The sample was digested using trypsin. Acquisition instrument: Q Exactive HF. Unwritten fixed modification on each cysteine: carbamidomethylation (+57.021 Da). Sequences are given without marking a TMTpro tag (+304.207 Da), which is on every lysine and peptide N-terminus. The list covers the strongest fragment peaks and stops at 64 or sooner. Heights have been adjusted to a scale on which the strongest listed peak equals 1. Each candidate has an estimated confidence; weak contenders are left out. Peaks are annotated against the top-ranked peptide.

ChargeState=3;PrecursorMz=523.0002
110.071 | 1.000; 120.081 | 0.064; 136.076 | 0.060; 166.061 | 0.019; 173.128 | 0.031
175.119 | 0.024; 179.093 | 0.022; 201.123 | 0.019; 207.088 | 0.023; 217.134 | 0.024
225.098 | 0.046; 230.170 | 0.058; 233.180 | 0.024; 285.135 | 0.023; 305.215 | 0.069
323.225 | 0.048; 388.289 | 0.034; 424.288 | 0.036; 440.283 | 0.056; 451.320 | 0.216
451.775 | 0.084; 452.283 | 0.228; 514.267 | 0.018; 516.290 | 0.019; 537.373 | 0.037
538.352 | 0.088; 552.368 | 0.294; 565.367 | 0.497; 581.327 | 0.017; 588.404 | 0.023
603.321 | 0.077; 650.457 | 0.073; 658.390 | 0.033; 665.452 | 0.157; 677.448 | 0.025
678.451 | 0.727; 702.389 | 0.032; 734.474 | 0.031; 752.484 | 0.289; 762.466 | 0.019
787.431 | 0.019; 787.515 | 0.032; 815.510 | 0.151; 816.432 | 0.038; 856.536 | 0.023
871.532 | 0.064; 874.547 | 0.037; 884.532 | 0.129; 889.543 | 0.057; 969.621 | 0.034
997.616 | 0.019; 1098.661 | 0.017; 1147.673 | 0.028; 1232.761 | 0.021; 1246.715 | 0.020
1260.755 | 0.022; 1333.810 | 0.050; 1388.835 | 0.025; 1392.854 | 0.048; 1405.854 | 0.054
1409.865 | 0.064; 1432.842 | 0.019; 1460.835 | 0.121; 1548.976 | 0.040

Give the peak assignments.
451.320 -> y1, 552.368 -> y2, 665.452 -> y3, 752.484 -> y4, 889.543 -> y5, 452.283 -> b1, 565.367 -> b2, 678.451 -> b3, 815.510 -> b4, 451.775 -> b5++, 734.474 -> y4-H2O, 871.532 -> y5-H2O, 884.532 -> b5-H2O, 997.616 -> b6-H2O, 1098.661 -> b7-H2O, 424.288 -> a1, 537.373 -> a2, 650.457 -> a3, 787.515 -> a4, 173.128 -> int SL-CO, 201.123 -> int SL, 207.088 -> int HS-H2O, 225.098 -> int HS, 110.071 -> imm H, 120.081 -> imm F, 305.215 -> tag ion

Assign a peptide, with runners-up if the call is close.
FLLHSLTK (prob. 99%)